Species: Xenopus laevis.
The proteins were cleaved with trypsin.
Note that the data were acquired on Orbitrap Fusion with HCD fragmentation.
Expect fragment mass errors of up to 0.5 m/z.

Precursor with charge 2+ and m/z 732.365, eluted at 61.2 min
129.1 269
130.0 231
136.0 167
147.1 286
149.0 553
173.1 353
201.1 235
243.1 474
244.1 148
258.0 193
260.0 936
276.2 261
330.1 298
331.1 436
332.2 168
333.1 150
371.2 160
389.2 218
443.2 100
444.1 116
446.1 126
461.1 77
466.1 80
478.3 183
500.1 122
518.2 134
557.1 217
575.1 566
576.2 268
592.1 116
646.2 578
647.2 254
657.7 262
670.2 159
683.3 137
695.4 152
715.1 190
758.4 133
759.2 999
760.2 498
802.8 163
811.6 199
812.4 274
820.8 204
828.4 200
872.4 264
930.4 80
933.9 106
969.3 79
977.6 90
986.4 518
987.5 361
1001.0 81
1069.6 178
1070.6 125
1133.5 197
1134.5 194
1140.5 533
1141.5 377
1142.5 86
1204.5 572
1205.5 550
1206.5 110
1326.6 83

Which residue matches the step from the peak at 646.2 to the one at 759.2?
With a residue mass of 113.1, leucine or isoleucine (L/I) matches the gap of 113.0.

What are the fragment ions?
{"y1": 147.1, "y2": 276.2, "y3": 389.2, "y4": 518.2, "y5": 575.1, "y6": 646.2, "y7": 759.2, "y8": 872.4, "y9": 986.4, "y10": 1133.5, "y11": 1204.5, "b2": 260.0, "b3": 331.1, "b5": 592.1, "y1-H2O": 129.1, "y2-H2O": 258.0, "y4-H2O": 500.1, "y5-H2O": 557.1, "y9-NH3": 969.3, "b4-NH3": 461.1, "y5 iso1": 576.2, "y6 iso1": 647.2, "y7 iso1": 760.2, "y9 iso1": 987.5}

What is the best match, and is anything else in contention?
  MQAM[+15.9949]NILAGELEK, probability 99%

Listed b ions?
b2, b3 and b5.

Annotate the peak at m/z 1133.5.
m/z 1133.5 is assigned as y10, that is, the last 10 residues (MNILAGELEK), charge 1+.

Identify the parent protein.
Death-associated protein-like 1.L (dapl1.L, A3KMT2), residues 62 to 74; it is shared, with other genes numbering 1.